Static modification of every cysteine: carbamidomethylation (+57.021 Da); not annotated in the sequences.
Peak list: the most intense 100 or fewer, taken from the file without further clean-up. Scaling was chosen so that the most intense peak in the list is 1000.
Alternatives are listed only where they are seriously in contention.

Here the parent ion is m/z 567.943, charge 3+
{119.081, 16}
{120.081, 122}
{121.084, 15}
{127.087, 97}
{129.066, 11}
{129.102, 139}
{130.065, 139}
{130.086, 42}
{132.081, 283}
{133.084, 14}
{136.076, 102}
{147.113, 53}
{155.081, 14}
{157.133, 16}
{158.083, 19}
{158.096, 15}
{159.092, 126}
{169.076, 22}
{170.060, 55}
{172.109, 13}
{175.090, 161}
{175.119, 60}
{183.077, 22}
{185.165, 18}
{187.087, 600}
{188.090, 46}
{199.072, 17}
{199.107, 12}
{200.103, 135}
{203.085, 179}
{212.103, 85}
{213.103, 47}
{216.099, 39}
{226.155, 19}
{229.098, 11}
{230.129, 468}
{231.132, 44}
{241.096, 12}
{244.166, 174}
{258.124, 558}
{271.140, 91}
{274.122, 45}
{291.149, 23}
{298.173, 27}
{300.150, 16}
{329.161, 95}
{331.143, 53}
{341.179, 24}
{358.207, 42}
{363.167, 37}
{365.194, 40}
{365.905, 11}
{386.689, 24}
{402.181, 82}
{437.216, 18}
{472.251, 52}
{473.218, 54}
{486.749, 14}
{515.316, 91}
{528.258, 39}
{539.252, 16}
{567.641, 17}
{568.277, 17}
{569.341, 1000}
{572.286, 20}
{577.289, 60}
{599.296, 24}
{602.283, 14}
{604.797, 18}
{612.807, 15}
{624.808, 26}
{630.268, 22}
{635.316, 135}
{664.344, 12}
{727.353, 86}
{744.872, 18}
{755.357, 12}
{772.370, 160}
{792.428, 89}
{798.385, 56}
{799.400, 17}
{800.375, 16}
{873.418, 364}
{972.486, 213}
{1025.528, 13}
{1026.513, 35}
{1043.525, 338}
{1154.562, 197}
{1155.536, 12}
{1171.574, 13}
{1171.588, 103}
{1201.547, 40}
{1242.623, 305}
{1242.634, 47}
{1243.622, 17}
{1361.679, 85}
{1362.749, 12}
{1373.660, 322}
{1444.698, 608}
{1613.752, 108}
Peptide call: AWAMAQAVTHYNNPK
Estimated confidence: 95%
PTMs: none | Calculated monoisotopic mass: 1700.8093 Da | Intensity explained: 61% | From protein: pyridoxal 5'-phosphate synthase (glutamine hydrolyzing) (NEMVEDRAFT_v1g194582, A7SXL5) | Taxon: Nematostella vectensis | Observed mass: 1700.807 Da | Residues the ladder does not order: A1-W2
Annotated peaks: 147.113 y1 +K; 244.166 y2 +P; 358.207 y3 +N; 472.251 y4 +N; 635.316 y5 +Y; 772.370 y6 +H; 386.689 y6 2+; 873.418 y7 +T; 437.216 y7 2+; 972.486 y8 +V; 486.749 y8 2+; 1043.525 y9 +A; 1171.588 y10 +Q; 1242.623 y11 +A; 1373.660 y12 +M; 1444.698 y13 +A; 258.124 b2 +AW; 329.161 b3 +A; 129.102 y1-H2O; 130.086 y1-NH3; 226.155 y2-H2O; 341.179 y3-NH3; 755.357 y6-NH3; 1025.528 y9-H2O; 1026.513 y9-NH3; 1154.562 y10-NH3; 577.289 y10-H2O 2+; 612.807 y11-H2O 2+; 1613.752 y14-NH3; 230.129 a2; 172.109 internal-AQ-CO; 175.090 internal-AM-CO; 200.103 internal-AQ; 203.085 internal-AM; 212.103 internal-NP; 271.140 internal-AQA; 274.122 internal-AMA; 331.143 internal-MAQ; 402.181 internal-AMAQ; 136.076 immonium Y; 159.092 immonium W; 231.132 a2 13C; 1243.622 y11 13C

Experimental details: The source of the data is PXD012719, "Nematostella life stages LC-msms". Species: Nematostella vectensis. Protein cleavage by trypsin. Acquired on Q Exactive. Processing: isotope clusters collapsed and converted to charge 1; other peaks left as measured.